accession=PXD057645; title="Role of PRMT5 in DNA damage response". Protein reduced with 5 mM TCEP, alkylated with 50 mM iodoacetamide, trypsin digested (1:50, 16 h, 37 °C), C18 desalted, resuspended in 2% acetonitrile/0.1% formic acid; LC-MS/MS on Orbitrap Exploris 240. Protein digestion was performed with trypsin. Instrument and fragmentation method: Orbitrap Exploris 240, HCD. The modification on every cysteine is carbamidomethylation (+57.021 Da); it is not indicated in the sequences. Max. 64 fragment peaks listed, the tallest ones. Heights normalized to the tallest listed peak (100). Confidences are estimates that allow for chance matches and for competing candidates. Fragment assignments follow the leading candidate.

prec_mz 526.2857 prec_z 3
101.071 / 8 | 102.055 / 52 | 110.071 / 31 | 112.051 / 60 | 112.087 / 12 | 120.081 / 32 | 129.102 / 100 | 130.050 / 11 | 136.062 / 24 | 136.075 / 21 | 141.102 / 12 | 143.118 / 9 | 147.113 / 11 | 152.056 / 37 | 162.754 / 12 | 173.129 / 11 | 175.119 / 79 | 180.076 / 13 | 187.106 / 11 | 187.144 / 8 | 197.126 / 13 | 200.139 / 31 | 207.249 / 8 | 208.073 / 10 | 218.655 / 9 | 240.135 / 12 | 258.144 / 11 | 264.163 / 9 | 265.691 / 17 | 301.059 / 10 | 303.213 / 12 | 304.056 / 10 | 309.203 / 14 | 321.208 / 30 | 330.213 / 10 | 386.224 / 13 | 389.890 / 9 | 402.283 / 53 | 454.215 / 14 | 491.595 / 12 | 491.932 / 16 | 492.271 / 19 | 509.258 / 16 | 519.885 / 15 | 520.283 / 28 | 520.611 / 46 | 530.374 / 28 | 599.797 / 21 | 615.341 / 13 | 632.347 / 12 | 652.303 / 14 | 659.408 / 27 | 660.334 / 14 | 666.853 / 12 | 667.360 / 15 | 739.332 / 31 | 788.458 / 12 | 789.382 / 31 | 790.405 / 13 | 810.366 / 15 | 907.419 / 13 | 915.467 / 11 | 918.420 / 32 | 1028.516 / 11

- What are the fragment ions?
  175.119 = y1 +R | 303.213 = y2 +K | 402.283 = y3 +V | 530.374 = y4 +K | 265.691 = y4^2 | 659.408 = y5 +E | 330.213 = y5^2 | 788.458 = y6 +E | 660.334 = b5 | 789.382 = b6 +E | 918.420 = b7 +E | 321.208 = y5-18^2 | 386.224 = y6-17^2 | 666.853 = y10-17^2 | 200.139 = a2 | 632.347 = a5 | 520.283 = parent-18^3 | 520.611 = parent-17^3 | 102.055 = immonium E | 112.087 = immonium R-17 | 120.081 = immonium F | 667.360 = y10-17^2 isotope

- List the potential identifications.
  NIREFEEEKVKR
How sure: confident, 99%

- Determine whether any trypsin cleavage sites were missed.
  Number missed: 3, directly after R3, K9 and K11.